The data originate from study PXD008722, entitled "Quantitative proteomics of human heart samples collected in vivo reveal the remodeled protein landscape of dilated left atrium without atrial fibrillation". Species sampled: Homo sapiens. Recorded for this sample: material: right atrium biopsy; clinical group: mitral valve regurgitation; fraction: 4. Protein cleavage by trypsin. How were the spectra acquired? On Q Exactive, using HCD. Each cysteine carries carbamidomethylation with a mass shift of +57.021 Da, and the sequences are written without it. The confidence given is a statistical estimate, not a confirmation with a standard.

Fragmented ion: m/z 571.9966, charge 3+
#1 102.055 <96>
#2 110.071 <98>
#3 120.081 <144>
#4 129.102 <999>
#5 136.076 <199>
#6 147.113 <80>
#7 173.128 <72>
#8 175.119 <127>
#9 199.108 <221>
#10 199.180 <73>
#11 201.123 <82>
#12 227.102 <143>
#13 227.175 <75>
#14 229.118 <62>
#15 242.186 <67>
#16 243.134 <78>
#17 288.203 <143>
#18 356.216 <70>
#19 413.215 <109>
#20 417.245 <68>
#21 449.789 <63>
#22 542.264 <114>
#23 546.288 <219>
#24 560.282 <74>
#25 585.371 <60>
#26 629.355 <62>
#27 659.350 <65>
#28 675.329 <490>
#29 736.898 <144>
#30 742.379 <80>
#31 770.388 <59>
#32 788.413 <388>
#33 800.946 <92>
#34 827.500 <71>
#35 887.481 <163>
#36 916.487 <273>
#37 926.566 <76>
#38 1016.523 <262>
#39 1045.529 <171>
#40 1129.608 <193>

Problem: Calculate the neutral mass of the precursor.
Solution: Multiplying (m/z − 1.00728) by 3 gives a neutral mass of 1712.968 Da.

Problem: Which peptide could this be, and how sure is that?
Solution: LKNTKIEVLEEELR (99%)

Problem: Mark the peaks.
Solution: 675.33 = y5, 788.41 = y6, 1016.52 = y8, 546.29 = y4, 1129.61 = y9, 887.48 = y7, 736.90 = y12 2+, 288.20 = y2, 175.12 = y1, 102.06 = E immonium, 800.95 = y13 2+, 201.12 = int(EV-CO), 243.13 = int(IE), 926.57 = b8, 827.50 = b7, 417.25 = y3, 242.19 = b2, 629.36 = y10 2+, 229.12 = int(EV), 585.37 = b5

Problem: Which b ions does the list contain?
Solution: b2, b5, b7 and b8.

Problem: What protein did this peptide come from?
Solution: Desmoplakin (DSP, P15924), residues 1029 to 1042.